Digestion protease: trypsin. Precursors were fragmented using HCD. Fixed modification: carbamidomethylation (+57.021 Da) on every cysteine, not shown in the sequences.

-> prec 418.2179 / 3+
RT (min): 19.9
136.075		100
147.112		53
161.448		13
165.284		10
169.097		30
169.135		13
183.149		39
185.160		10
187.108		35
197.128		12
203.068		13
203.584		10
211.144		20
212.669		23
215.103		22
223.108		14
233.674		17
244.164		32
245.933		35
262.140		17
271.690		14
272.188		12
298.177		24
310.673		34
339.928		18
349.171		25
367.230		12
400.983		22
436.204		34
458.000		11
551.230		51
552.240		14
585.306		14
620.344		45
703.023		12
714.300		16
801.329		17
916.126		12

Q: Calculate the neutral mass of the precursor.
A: Taking the proton mass 1.00728 off the m/z and then multiplying by 3 gives 1251.632 Da.

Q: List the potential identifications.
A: IKPLSYDSSDK
Conf.: 99%

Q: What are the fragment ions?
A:
* 136.075 = imm. Y
* 147.112 = y1
* 551.230 = y5
* 436.204 = y4
* 349.171 = y3
* 298.177 = int PLS
* 262.140 = y2
* 801.329 = y7
* 714.300 = y6